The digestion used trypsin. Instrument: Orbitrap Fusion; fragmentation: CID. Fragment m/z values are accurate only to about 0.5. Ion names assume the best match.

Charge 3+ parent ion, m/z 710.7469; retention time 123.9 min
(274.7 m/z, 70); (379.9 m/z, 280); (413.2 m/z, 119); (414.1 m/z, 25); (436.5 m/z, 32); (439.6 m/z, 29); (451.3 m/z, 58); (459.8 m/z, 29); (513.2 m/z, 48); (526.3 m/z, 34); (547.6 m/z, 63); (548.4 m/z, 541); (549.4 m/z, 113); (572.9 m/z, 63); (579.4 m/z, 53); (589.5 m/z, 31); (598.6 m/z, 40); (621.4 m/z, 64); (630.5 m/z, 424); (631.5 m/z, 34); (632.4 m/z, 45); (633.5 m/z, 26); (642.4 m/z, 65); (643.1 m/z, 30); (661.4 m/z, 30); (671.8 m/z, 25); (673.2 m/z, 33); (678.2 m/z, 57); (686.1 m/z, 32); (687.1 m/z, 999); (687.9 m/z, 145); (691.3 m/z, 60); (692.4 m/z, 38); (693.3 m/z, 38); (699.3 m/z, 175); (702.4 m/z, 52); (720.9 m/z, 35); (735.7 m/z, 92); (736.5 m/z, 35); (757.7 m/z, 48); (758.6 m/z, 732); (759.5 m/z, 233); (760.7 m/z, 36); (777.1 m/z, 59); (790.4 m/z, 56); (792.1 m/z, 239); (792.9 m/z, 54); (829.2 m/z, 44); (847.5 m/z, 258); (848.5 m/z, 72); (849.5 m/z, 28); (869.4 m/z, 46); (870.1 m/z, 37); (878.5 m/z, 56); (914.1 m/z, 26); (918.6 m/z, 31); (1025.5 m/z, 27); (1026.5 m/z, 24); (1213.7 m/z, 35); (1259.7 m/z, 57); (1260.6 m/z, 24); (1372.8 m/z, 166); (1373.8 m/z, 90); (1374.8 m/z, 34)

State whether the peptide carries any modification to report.
Yes, it has a TMTpro tag on the N-terminus and a TMTpro tag on K14.

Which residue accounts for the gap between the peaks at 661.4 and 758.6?
They sit 97.2 apart, and that matches proline (P) (residue mass 97.1).

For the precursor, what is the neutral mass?
The calculation (m/z − 1.00728) × 3 returns 2129.219 Da.

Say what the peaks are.
274.7: y(2)++, 379.9: y(4)++, 451.3: y(1), 548.4: y(2), 549.4: y(2) isotope, 572.9: b(8)++, 630.5: b(9)++, 632.4: b(3), 642.4: y(9)++, 661.4: y(3), 687.1: b(10)++, 735.7: b(11)++, 758.6: y(4), 759.5: y(4) isotope, 792.1: b(12)++, 847.5: b(5), 848.5: b(5) isotope, 1259.7: b(9), 1260.6: b(9) isotope, 1372.8: b(10), 1373.8: b(10) isotope

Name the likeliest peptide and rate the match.
1. (tmtpro)-VEVSQPEADLPLPK(tmtpro) (prob. 99%)

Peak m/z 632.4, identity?
That's b(3) at m/z 632.4, in other words the first 3 residues (VEV), charge 1+.